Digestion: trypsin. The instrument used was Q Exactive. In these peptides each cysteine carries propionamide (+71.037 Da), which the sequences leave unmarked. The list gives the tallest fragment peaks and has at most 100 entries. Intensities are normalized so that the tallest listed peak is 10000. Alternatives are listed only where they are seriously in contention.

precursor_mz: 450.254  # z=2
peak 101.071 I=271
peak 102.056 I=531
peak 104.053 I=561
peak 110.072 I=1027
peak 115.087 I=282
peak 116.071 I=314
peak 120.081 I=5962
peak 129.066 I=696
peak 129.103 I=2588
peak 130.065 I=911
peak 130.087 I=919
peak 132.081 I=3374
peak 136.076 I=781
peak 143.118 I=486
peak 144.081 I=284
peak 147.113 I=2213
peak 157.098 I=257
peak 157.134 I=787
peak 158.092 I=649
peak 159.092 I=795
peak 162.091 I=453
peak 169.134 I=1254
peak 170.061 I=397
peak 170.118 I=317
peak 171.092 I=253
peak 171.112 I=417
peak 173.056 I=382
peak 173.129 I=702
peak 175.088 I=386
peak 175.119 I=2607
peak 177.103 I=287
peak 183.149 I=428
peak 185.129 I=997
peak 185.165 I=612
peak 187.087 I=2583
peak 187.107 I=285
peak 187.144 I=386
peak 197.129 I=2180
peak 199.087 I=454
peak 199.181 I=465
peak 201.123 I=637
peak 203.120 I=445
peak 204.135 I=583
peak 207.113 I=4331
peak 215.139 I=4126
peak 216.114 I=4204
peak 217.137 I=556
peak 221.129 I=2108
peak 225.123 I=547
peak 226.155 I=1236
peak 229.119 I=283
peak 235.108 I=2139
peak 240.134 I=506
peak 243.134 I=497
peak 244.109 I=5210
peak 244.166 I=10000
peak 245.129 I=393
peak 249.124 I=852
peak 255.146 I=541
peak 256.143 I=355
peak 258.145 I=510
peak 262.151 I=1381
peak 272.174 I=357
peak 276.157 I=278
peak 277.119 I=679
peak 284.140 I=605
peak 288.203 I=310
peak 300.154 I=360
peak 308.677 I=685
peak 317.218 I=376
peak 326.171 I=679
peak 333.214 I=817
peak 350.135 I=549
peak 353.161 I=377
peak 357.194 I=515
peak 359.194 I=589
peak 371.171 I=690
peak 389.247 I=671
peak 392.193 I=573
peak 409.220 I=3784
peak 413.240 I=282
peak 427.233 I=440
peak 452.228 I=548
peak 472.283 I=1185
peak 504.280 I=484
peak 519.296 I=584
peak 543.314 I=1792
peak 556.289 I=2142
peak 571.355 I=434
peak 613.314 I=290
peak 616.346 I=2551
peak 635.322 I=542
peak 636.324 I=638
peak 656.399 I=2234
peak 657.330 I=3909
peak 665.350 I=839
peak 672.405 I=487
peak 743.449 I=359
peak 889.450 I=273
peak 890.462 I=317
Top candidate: GWLAIDPK [99%]
Monoisotopic mass: 898.4913 Da; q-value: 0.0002
Labelled peaks: y1 (147.113), y2 (244.166), y3 (359.194), y5 (543.314), y6 (656.399), b2 (244.109), b3 (357.194), y1-H2O (129.103), y1-NH3 (130.087), y2-H2O (226.155), a2 (216.114), int. AID (300.154), int. IDP (326.171), int. LAID (413.240), immonium W (159.092)